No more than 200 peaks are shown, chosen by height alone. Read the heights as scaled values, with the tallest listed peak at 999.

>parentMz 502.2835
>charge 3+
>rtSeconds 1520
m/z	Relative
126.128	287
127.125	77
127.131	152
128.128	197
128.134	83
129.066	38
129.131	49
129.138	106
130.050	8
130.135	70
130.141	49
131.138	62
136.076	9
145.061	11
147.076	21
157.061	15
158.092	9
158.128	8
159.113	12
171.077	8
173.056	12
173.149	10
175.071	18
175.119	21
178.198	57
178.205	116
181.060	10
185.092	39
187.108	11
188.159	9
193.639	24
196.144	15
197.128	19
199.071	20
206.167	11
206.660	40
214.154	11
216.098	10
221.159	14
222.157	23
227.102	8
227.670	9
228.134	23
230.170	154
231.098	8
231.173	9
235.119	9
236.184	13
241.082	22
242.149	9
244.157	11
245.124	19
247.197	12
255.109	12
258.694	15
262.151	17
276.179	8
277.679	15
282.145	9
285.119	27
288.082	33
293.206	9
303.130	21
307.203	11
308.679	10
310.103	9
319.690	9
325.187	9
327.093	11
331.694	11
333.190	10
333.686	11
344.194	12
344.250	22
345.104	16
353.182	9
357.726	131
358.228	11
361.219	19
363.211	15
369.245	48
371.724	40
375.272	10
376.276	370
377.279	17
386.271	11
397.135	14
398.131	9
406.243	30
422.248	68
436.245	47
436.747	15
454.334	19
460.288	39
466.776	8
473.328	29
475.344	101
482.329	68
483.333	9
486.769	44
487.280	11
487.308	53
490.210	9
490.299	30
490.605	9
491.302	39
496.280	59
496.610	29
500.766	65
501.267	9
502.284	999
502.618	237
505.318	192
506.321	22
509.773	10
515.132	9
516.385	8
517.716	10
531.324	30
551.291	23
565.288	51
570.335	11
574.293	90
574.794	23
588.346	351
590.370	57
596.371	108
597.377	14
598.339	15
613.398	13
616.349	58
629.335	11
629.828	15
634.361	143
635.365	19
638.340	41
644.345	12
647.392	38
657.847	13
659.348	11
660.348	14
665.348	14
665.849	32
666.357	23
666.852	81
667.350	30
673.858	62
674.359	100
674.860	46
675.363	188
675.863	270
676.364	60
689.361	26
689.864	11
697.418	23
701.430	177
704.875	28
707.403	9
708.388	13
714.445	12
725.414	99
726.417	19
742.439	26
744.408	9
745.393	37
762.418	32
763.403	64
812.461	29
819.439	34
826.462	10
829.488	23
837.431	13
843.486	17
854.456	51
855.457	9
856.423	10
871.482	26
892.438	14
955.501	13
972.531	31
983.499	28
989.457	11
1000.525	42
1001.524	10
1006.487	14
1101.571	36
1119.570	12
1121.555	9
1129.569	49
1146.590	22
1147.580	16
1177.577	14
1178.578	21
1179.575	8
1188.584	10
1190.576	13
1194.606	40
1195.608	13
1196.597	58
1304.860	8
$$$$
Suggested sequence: [+229.1629]-RINEEEEK[+229.1629] (0.99)
Chemical formula: C58[13C]8H111N15[15N]2O22
Monoisotopic mass: 1503.8299 Da
Explained intensity: 52%
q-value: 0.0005
Species: Mus musculus
Neutral mass: 1503.829 Da
Peak assignments: 376.276 -> y_1, 505.318 -> y_2, 634.361 -> y_3, 763.403 -> y_4, 892.438 -> y_5, 1006.487 -> y_6, 1119.570 -> y_7, 386.271 -> b_1, 193.639 -> b_1^2+, 613.398 -> b_3, 307.203 -> b_3^2+, 742.439 -> b_4, 371.724 -> b_4^2+, 871.482 -> b_5, 436.245 -> b_5^2+, 1000.525 -> b_6, 1129.569 -> b_7, 565.288 -> b_7^2+, 487.308 -> y_2-H2O, 244.157 -> y_2-H2O^2+, 616.349 -> y_3-H2O, 308.679 -> y_3-H2O^2+, 745.393 -> y_4-H2O, 989.457 -> y_6-NH3, 1101.571 -> y_7-H2O, 482.329 -> b_2-NH3, 596.371 -> b_3-NH3, 725.414 -> b_4-NH3, 363.211 -> b_4-NH3^2+, 854.456 -> b_5-NH3, 983.499 -> b_6-NH3, 714.445 -> a_4, 843.486 -> a_5, 972.531 -> a_6, 496.280 -> precursor-H2O^3+, 502.284 -> precursor^3+, 230.170 -> whole tag, 126.128 -> reporter, 127.125 -> reporter, 127.131 -> reporter, 128.128 -> reporter, 128.134 -> reporter, 129.131 -> reporter, 129.138 -> reporter, 130.135 -> reporter, 130.141 -> reporter, 131.138 -> reporter, 231.173 -> whole tag 13C, 377.279 -> y_1 13C, 436.747 -> b_5^2+ 13C, 483.333 -> b_2-NH3 13C, 496.610 -> precursor-H2O^3+ 13C, 502.618 -> precursor^3+ 13C, 506.321 -> y_2 13C, 597.377 -> b_3-NH3 13C, 635.365 -> y_3 13C, 726.417 -> b_4-NH3 13C, 855.457 -> b_5-NH3 13C, 1001.524 -> b_6 13C

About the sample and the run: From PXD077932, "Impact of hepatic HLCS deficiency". The sample analysed here came from Mus musculus. Sample conditions: run type: fraction series; material: liver; genotype: Hlcs floxed; time: 24 h fasted; tmt mix: eGFP-injected control and iCre-injected Hlcs liver knockout; fraction: 22. The digesting enzyme was trypsin. Instrument = Orbitrap Fusion Lumos; fragmentation = HCD.